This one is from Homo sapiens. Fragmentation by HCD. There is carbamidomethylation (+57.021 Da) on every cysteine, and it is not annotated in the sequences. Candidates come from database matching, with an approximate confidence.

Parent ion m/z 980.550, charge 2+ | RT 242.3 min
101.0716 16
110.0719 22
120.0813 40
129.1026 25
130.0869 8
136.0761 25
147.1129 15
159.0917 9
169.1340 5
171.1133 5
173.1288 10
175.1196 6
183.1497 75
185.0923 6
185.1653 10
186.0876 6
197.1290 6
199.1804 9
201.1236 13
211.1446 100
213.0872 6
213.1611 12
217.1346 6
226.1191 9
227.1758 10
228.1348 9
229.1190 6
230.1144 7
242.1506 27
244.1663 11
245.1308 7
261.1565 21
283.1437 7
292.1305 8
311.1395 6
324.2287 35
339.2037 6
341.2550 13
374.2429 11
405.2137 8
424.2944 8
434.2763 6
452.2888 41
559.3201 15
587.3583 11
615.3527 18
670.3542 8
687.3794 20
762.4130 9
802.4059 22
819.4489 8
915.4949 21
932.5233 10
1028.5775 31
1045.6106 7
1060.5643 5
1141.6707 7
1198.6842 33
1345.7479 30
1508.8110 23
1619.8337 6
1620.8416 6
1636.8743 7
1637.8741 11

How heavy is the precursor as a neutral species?
With 1.00728 as the proton mass, (m/z − 1.00728) × 2 = 1959.085 Da.

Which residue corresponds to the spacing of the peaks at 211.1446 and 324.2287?
Peak-to-peak difference 113.0841; matches leucine or isoleucine (L/I), residue mass 113.0841.

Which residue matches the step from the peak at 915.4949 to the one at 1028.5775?
The spacing comes out at 113.0826. That corresponds to leucine or isoleucine (L/I), residue mass 113.0841.

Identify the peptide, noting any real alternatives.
{"PLLQYFGILLDQGQLNK": "secure, 99%"}

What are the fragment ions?
101.0716 [Imm-Q], 120.0813 [Imm-F], 129.1026 [y1-H2O], 130.0869 [y1-NH3], 136.0761 [Imm-Y], 147.1129 [y1], 171.1133 [int GI], 183.1497 [a2], 186.0876 [int QG], 199.1804 [int LL-CO], 201.1236 [int LD-CO], 211.1446 [b2], 227.1758 [int LL], 228.1348 [int LN], 229.1190 [int LD], 242.1506 [int LQ], 261.1565 [y2], 283.1437 [int YF-CO], 292.1305 [int QY], 311.1395 [int YF], 324.2287 [b3], 374.2429 [y3], 405.2137 [int LQY], 424.2944 [a4], 434.2763 [b4-H2O], 452.2888 [b4], 559.3201 [y5], 587.3583 [a5], 615.3527 [b5], 670.3542 [y6-NH3], 687.3794 [y6], 762.4130 [b6], 802.4059 [y7], 819.4489 [b7], 915.4949 [y8], 932.5233 [b8], 1028.5775 [y9], 1045.6106 [b9], 1141.6707 [y10], 1198.6842 [y11], 1345.7479 [y12], 1508.8110 [y13], 1619.8337 [y14-NH3], 1620.8416 [y14-NH3 13C], 1636.8743 [y14], 1637.8741 [y14 13C]

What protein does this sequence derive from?
Clathrin heavy chain 2 (CLTCL1, P53675), residues 413 to 429 (other genes whose proteins hold it: 1).

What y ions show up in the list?
y1, y2, y3, y5, y6, y7, y8, y9, y10, y11, y12, y13 and y14.

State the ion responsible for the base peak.
The peak at m/z 211.1446 is b2: the first 2 residues (PL), charge 1+.

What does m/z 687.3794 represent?
m/z 687.3794 = y6; the last 6 residues (QGQLNK), charge 1+.